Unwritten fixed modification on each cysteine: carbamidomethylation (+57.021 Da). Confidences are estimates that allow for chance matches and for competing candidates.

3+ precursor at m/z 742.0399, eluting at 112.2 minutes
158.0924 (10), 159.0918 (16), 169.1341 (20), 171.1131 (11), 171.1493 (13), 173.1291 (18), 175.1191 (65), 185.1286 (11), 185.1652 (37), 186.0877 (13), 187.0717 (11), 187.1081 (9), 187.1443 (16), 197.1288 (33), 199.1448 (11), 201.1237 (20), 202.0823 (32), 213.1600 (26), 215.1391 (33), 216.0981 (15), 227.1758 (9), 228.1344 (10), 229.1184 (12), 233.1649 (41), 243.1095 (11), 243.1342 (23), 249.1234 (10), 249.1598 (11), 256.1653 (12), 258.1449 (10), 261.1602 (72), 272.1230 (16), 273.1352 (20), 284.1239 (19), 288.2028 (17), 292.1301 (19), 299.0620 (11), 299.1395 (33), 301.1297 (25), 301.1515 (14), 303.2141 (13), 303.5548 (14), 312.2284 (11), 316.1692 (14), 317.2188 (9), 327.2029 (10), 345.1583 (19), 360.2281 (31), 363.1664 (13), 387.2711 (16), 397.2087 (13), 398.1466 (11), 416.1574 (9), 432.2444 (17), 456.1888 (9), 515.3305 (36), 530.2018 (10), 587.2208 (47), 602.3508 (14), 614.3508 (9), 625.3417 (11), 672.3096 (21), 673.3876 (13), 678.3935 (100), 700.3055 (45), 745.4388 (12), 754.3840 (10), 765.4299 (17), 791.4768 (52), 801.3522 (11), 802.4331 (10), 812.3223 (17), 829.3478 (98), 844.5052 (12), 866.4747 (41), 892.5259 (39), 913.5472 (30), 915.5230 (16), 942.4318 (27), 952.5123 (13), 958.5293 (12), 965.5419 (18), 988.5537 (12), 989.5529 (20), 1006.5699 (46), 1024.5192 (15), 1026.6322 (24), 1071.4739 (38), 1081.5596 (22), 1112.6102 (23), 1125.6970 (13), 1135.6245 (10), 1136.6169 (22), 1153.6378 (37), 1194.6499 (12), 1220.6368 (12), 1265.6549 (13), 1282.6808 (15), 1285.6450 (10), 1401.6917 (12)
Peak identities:
158.0924: y1-NH3
171.1131: internal GI
175.1191: y1
185.1652: internal VL-CO
187.1443: internal TL-CO
197.1288: internal TL-H2O
213.1600: internal VL
215.1391: internal TL
216.0981: internal NT
228.1344: internal QV
243.1342: internal IE
273.1352: a2
288.2028: y2
292.1301: internal YQ
301.1297: b2
345.1583: internal FNT-H2O
363.1664: internal FNT
387.2711: y3
398.1466: b3-H2O
416.1574: b3
515.3305: y4
530.2018: b4
587.2208: b5
672.3096: a6
678.3935: y5
700.3055: b6
791.4768: y6
801.3522: a7
812.3223: b7-NH3
829.3478: b7
892.5259: y7
942.4318: b8
988.5537: y8-H2O
1006.5699: y8
1071.4739: b9
1135.6245: y9-H2O
1136.6169: y9-NH3
1153.6378: y9
1265.6549: y10-NH3
1282.6808: y10
Candidate peptides:
- HYDNGIELEFNTLYQVLR, 99%
Modified residues: none; Formula: C101H150N26O31; Mass error: +0.8 ppm; Explained intensity: 53%; From protein: GTP cyclohydrolase FolE2 (folE2, Q99W43); Protein positions: 95-112; Precursor neutral mass: 2223.098 Da

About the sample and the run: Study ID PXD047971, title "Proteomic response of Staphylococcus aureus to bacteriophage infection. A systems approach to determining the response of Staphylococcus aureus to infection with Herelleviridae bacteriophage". The sample material stems from Staphylococcus aureus. Recorded for this sample: strain: SA191REV (sequence type 239); material: cells; medium: LB. The protease here was trypsin. Note that the instrument was Q Exactive HF.